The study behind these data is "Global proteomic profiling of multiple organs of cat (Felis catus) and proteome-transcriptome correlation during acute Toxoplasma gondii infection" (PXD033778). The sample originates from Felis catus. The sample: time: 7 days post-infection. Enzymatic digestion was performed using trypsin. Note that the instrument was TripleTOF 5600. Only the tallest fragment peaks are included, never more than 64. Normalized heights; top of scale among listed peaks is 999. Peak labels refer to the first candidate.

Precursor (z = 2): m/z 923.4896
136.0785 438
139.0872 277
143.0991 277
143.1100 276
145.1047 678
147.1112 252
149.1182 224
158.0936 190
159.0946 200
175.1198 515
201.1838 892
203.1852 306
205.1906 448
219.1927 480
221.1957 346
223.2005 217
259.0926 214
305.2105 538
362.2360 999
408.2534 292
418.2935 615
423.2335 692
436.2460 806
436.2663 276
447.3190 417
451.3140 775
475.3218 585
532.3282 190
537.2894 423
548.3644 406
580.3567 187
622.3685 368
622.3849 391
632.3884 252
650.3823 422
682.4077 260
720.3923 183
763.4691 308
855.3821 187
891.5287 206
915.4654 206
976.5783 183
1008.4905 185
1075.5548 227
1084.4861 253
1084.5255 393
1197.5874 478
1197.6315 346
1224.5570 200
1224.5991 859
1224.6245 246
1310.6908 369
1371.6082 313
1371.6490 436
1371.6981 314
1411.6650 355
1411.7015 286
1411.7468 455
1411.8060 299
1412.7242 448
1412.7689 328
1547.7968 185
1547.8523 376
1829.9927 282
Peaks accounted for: {"158.0936": "y1-NH3", "175.1198": "y1", "305.2105": "cleaved tag", "362.2360": "b1", "423.2335": "y3", "447.3190": "a2", "475.3218": "b2", "622.3849": "b3", "976.5783": "b7", "1224.5991": "y11", "1371.6490": "y12"}
Peptide: [+304.2054]-GIFPSGLFQGDTFR
Certainty: 90%
Formula: C79[13C]7H128N21[15N]O23
Error: -4.4 ppm
Explained intensity: 24%
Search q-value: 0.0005
Taxon: Felis catus
Order not shown by the fragments: P4-L7, F8-D11, T12-F13